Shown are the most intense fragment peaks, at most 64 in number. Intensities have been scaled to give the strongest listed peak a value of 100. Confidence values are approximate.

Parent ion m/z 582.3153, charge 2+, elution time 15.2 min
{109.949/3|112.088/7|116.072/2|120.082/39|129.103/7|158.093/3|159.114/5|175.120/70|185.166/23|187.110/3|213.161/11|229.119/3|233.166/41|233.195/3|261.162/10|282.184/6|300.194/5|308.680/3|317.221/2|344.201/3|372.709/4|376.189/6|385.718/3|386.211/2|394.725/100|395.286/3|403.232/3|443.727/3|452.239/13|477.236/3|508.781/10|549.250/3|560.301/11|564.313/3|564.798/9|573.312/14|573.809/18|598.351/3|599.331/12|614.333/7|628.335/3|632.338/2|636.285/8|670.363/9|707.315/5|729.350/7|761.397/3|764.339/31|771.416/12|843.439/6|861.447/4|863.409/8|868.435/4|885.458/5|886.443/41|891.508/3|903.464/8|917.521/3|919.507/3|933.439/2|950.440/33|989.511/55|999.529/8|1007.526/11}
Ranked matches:
* FLDTAGRIDR [almost certain, 99%]
Modifications: none | Precursor error: +5.6 ppm | Matched intensity: 68% | Backbone bonds with an ion: 7 of 9 | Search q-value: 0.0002 | Protein match: Large ribosomal subunit protein bL31 (rpmE, A0A4P6HJX7) | Observed mass: 1162.616 Da | Order not shown by the fragments: G6-R7, I8-D9
Peak annotations: 175.12 (y1); 403.23 (y3); 308.68 (y5++); 344.20 (y6++); 394.73 (y7++); 903.46 (y8); 452.24 (y8++); 508.78 (y9++); 261.16 (b2); 376.19 (b3); 477.24 (b4); 761.40 (b7); 989.51 (b9); 158.09 (y1-NH3); 598.35 (y5-H2O); 599.33 (y5-NH3); 670.36 (y6-NH3); 771.42 (y7-NH3); 385.72 (y7-H2O++); 885.46 (y8-H2O); 886.44 (y8-NH3); 443.73 (y8-NH3++); 999.53 (y9-NH3); 233.17 (a2); 573.31 (precursor-H2O++); 229.12 (internal-LD); 112.09 (imm R-NH3); 120.08 (imm F); 573.81 (precursor-H2O++ 13C)

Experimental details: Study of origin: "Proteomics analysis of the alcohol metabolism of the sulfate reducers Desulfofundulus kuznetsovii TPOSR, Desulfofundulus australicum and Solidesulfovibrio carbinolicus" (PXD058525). Experimental condition: material: cells; genotype: wild type; treatment: electron donor: ethanol; dose: 20 mM; medium: sulfate basal medium with cobalt and vitamin B12; time: mid-exponential phase. Proteolysis was carried out with trypsin. MS/MS on Orbitrap Exploris 480, fragmentation by HCD.